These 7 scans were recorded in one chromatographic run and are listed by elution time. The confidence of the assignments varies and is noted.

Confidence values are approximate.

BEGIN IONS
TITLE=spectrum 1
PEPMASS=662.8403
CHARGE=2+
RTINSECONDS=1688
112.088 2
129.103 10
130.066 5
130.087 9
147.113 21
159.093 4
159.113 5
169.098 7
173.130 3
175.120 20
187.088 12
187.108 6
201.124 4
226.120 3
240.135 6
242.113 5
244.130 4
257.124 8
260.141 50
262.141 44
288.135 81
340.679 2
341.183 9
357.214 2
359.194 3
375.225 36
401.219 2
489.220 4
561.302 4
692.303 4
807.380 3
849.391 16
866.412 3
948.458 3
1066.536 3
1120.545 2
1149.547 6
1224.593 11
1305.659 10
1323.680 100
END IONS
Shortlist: {"VSATVGESFRDR selected as M+1": "99%"}
Interpreted peaks: y1 at 175.120, y7-NH3 at 849.391, y11 at 1224.593, b4-H2O at 341.183, b2-H2O at 169.098, b3-H2O at 240.135, b2 at 187.108, b11 at 1149.547, a2 at 159.113, y8-NH3 at 948.458, b4 at 359.194, y9 at 1066.536, y7 at 866.412, imm. R-NH3 at 112.088, y10-NH3 at 1120.545

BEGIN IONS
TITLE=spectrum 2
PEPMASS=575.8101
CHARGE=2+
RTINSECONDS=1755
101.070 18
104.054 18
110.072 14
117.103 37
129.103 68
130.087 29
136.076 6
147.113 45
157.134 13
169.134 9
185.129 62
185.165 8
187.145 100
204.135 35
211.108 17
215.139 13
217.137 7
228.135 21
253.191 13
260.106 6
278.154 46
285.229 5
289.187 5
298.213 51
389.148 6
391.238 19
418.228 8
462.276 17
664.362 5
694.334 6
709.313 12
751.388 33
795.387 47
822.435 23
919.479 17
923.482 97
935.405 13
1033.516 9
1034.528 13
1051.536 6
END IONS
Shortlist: {"VQTASIEPVGK + a sodium ion in place of a proton (+21.982 Da) (site open)": "90%"}
Interpreted peaks: y9 at 923.482, y1-H2O at 129.103, y1 at 147.113, y2 at 204.135, y1-NH3 at 130.087, y8 at 822.435, b2 at 228.135, imm. Q at 101.070, b2-NH3 at 211.108, y10 at 1051.536, y6 at 664.362

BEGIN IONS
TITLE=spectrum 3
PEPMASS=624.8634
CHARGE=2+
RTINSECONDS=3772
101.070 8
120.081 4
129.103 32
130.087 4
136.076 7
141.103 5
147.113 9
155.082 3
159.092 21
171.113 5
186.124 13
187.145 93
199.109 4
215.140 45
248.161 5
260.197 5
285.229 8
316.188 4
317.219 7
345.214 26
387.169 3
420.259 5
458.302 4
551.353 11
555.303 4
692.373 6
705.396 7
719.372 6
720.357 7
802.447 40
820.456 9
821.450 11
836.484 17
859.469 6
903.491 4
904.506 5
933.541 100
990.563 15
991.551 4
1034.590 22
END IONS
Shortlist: {"TLTPGIDLVGKL, carrying a sodium ion in place of a proton (+21.982 Da) at an undetermined site": "90%"}
Interpreted peaks: y9 at 933.541, a2 at 187.145, b2 at 215.140, y10 at 1034.590, y8 at 836.484, internal GK at 186.124, y3 at 317.219, b7 at 720.357, internal GI at 171.113, y2 at 260.197, internal TP at 199.109, b3 at 316.188, internal PG at 155.082

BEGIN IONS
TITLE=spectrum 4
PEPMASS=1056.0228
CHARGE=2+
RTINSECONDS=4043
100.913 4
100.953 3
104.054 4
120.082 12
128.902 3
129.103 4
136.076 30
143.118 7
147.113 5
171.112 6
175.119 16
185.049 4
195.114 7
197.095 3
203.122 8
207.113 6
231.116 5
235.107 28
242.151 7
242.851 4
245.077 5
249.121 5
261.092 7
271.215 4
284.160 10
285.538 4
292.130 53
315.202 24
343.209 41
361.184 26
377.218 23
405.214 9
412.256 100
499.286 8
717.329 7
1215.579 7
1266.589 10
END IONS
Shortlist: {"YAGLIDELC(+57.02)VTNDFSPPAK selected as M+1": "90%"}
Interpreted peaks: y4 at 412.256, b3 at 292.130, imm. Y at 136.076, b2 at 235.107, y3 at 315.202, a4 at 377.218, imm. F at 120.082, b4 at 405.214, y5 at 499.286, internal PP at 195.114, internal GL-CO at 143.118, internal AGL at 242.151, internal GL at 171.112, a2 at 207.113, internal DE at 245.077, y1 at 147.113, y1-H2O at 129.103

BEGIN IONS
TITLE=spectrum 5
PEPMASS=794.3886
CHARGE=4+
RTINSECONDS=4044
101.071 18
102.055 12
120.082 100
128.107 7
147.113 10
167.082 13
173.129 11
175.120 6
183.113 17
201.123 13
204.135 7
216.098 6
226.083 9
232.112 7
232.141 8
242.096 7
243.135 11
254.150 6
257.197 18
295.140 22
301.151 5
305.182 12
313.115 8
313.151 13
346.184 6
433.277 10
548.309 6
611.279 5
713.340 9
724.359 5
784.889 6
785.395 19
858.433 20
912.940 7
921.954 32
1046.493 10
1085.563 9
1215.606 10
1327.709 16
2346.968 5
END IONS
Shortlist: {"VTAGAGN(+0.98)GIIENSFPSQLEELMEHTDKTGK": "75%", "VTAGAGNGIIEN(+0.98)SFPSQLEELMEHTDKTGK": "10%"}
Interpreted peaks under the best match: imm. F at 120.082, y16(2+) at 921.954, internal PSQ-H2O at 295.140, imm. Q at 101.071, b2-H2O at 183.113, b2 at 201.123, internal PSQ at 313.151, imm. E at 102.055, y3 at 305.182, a2 at 173.129, internal IE at 243.135, y9 at 1046.493, y1 at 147.113, y4 at 433.277, y2 at 204.135, y16-H2O(2+) at 912.940, internal SQ at 216.098, b3-H2O at 254.150, y5 at 548.309, internal TAGA at 301.151, b8-H2O at 611.279, b9-H2O at 724.359

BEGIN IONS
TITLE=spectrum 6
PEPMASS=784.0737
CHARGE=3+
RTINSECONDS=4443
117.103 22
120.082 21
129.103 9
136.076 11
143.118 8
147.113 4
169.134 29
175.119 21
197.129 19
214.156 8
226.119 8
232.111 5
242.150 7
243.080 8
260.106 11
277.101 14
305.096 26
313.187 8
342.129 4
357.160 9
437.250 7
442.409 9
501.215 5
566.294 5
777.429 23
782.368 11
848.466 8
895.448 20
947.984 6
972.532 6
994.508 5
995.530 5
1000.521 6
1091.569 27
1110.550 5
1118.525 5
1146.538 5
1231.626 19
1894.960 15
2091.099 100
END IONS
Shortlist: no reliable match

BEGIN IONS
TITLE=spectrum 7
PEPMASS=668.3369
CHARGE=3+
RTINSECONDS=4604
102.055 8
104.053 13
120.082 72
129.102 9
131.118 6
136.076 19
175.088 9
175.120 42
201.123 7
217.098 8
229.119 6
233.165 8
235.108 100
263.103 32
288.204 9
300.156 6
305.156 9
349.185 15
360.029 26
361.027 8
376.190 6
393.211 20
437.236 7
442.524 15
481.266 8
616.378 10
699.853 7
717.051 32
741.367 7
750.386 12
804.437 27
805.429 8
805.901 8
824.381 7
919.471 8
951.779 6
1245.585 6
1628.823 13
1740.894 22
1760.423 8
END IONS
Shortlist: {"DFIQTGISSIDGMNTLIR with a sodium ion in place of a proton (+21.982 Da) (unlocalised)": "40%"}
Interpreted peaks: a2 at 235.108, imm. F at 120.082, y1 at 175.120, b2 at 263.103, y7 at 804.437, y16 at 1740.894, imm. M at 104.053, y14(2+) at 750.386, y5 at 616.378, y2 at 288.204, y15-NH3(2+) at 805.901, y13(2+) at 699.853, y14-H2O(2+) at 741.367, internal IS at 201.123, b3 at 376.190

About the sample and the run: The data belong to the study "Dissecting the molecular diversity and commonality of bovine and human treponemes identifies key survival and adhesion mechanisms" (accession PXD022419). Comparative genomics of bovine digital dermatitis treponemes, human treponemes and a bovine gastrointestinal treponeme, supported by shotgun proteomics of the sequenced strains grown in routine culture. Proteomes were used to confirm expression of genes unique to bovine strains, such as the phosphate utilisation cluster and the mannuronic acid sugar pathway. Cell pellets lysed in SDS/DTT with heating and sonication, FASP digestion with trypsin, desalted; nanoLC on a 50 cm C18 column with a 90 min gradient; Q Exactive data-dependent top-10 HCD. Peptides were generated by digestion with trypsin. Data were collected on Q Exactive.